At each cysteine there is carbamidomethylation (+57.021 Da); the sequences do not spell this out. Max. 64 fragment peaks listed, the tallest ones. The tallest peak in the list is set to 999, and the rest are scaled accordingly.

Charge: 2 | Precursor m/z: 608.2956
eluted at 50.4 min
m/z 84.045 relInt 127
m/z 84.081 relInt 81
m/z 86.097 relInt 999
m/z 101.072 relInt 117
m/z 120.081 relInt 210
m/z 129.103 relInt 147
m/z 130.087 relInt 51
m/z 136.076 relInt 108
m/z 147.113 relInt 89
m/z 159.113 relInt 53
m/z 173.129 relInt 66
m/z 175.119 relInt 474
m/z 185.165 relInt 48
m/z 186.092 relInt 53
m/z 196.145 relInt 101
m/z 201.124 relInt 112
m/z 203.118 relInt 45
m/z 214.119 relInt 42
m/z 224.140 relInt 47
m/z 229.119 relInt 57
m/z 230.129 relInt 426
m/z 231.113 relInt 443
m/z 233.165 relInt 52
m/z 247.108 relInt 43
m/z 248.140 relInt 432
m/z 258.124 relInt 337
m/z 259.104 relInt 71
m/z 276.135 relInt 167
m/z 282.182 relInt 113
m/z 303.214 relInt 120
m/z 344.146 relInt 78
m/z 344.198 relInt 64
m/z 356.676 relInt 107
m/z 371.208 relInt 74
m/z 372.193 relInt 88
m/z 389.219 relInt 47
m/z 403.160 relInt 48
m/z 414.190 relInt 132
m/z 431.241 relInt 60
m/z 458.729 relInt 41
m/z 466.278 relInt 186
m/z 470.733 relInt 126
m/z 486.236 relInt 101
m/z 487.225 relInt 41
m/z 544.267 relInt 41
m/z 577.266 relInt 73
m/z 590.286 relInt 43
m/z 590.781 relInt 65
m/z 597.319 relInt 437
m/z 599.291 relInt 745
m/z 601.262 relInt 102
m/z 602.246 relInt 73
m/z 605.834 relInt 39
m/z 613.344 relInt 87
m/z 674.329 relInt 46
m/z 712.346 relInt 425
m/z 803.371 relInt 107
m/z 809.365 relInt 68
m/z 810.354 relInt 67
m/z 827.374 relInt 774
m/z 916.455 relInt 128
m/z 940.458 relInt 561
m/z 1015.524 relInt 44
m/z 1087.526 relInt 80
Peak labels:
175.119	y1
303.214	y2
466.278	y3
597.319	y4
712.346	y5
356.676	y5++
827.374	y6
414.190	y6++
940.458	y7
470.733	y7++
1087.526	y8
544.267	y8++
276.135	b2
389.219	b3
809.365	y6-H2O
810.354	y6-NH3
258.124	b2-H2O
371.208	b3-H2O
372.193	b3-NH3
486.236	b4-H2O
487.225	b4-NH3
601.262	b5-H2O
602.246	b5-NH3
101.072	a1
248.140	a2
599.291	p-H2O++
201.124	internal ID-CO
229.119	internal ID
344.146	internal IDD
84.045	immonium Q-NH3
84.081	immonium K-NH3
86.097	immonium L/I
120.081	immonium F
136.076	immonium Y
Peptide matches: {"QFIDDMYKR": "99%"}
Mods: none; Formula: C54H82N14O16S; Precursor mass error: +1.0 ppm; Matched intensity: 74%; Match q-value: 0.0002; From protein: Uncharacterized protein (PBR_0943, D8DSZ3); Protein positions: 100-108; Taxon: Segatella baroniae

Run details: The biological source of the sample is Segatella baroniae B14. Recorded for this sample: strain: B14; material: cells; medium: M2-B. The enzyme used for digestion was trypsin. Precursors were fragmented using HCD; instrument: Q Exactive HF.